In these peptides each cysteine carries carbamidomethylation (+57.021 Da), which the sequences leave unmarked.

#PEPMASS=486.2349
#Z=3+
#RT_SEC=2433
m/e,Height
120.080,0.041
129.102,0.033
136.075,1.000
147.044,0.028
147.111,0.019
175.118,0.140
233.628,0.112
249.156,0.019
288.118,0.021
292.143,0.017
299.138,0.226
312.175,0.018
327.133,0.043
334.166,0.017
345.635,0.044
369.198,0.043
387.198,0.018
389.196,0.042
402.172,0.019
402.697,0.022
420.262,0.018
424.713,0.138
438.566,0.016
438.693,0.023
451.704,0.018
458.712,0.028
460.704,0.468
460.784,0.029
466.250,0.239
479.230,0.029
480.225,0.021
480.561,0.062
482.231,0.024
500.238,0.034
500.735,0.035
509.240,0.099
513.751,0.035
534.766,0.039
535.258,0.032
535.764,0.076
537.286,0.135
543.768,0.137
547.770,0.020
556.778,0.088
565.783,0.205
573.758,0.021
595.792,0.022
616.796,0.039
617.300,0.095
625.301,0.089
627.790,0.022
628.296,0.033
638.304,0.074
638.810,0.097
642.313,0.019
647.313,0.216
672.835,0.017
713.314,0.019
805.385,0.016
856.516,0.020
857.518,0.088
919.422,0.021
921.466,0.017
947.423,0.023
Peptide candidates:
1. YYITIIDAPGHR, carrying a calcium ion in place of two protons (+37.947 Da) at an undetermined site: strong
Taxon: Caenorhabditis elegans
Peaks accounted for: 136.075: Imm-Y; 466.250: y4; 299.138: a2; 647.313: y11(2+); 565.783: y10(2+); 175.118: y1; 537.286: y5; 233.628: y4(2+); 509.240: y9(2+); 638.810: y11-H2O(2+) M+1; 556.778: y10-H2O(2+); 638.304: y11-H2O(2+); 480.561: p-NH3(3+); 345.635: y6(2+); 327.133: b2; 369.198: y3; 500.735: y9-H2O(2+) M+1; 500.238: y9-H2O(2+); 458.712: y8(2+); 480.225: p-H2O(3+); 402.172: y7(2+); 312.175: y2

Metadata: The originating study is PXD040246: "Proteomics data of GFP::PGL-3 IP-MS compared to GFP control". The material is from Caenorhabditis elegans. Recorded for this sample: material: embryos; treatment: heat stress (26 °C); extract: GFP-Trap immunoprecipitation. Protease used: trypsin. Run on Orbitrap Exploris 480, fragmented with HCD.